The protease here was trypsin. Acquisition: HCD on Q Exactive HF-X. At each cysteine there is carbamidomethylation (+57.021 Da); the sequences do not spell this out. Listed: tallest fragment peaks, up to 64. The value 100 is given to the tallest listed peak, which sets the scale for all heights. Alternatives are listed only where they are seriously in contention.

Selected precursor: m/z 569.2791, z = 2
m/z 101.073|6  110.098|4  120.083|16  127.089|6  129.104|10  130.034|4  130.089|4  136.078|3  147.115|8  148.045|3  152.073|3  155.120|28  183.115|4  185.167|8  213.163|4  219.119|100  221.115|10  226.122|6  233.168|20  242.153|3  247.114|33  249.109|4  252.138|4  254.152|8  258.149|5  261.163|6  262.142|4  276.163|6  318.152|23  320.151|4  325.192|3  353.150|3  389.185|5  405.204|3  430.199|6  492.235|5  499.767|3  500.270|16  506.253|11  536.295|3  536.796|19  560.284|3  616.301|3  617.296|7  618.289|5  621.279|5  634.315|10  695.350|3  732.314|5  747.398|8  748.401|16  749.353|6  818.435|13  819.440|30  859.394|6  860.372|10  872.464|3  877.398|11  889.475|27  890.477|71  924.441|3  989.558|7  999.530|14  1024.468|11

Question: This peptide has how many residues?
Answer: 9 amino acid residues.

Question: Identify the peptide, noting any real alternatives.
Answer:
1. IFQQETEDK [high]

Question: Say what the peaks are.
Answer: [(233.17, "a2"), (120.08, "imm(F)"), (877.40, "y7"), (1024.47, "y8"), (860.37, "y7-NH3"), (129.10, "y1-H2O"), (147.12, "y1"), (101.07, "imm(Q)"), (430.20, "y7-H2O^2"), (261.16, "b2"), (859.39, "b7-NH3"), (732.31, "y6-NH3"), (621.28, "y5"), (492.24, "y4"), (262.14, "y2"), (130.09, "y1-NH3")]
Probable second peptide in the scan: M(ox)VAAIQTEEK (2+, m/z 568.29): b2 247.11, b3 318.15, y3 405.20, y4 506.25, y5 634.32, y6 747.40, y7 818.44, y8 889.48